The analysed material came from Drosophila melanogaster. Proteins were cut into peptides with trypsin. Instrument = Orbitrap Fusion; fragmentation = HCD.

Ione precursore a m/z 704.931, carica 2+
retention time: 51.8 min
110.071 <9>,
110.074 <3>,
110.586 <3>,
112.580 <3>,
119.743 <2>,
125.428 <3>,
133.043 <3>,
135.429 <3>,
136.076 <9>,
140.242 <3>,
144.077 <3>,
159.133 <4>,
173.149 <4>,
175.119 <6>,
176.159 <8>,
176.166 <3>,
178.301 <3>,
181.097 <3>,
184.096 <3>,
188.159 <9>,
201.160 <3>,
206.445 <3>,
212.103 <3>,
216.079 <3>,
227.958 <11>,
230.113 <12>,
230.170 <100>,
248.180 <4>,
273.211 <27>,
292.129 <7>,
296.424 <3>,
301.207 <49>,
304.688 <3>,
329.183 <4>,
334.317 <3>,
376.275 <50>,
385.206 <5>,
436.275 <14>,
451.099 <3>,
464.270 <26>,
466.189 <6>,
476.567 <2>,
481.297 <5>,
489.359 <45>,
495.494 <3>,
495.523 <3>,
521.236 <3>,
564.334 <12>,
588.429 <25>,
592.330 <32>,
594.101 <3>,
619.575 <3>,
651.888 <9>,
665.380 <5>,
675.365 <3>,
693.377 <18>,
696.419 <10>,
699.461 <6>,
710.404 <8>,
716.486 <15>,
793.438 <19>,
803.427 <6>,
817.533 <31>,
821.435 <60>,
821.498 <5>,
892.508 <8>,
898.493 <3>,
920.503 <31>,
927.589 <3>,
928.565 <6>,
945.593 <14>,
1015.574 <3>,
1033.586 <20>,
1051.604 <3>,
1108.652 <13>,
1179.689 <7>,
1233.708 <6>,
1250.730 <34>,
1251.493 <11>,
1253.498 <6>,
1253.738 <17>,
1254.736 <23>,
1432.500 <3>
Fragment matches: 136.076 is imm(Y), 212.103 is internal-QT-H2O, 230.113 is internal-QT, 230.170 is cleaved tag, 273.211 is a(1), 292.129 is internal-YQ, 301.207 is b(1), 329.183 is internal-TQV, 376.275 is y(1), 436.275 is a(2), 464.270 is b(2), 489.359 is y(2), 521.236 is internal-YQTQ, 564.334 is a(3), 588.429 is y(3), 592.330 is b(3), 665.380 is a(4), 675.365 is b(4)-H2O, 693.377 is b(4), 696.419 is parent-NH3++, 699.461 is y(4)-NH3, 716.486 is y(4), 793.438 is a(5), 803.427 is b(5)-H2O, 817.533 is y(5), 821.435 is b(5), 892.508 is a(6), 920.503 is b(6), 927.589 is y(6)-H2O, 928.565 is y(6)-NH3, 945.593 is y(6), 1015.574 is b(7)-H2O, 1033.586 is b(7), 1108.652 is y(7)
Possible identities:
1. (+229.16)-AYQTQVLK(+229.16) (99%)
Chemical formula: C59[13C]8H111N13[15N]2O17; Calculated mass: 1407.8491 Da; Cleavages seen: 7 of 7; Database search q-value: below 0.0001; Precursor neutral mass: 1407.847 Da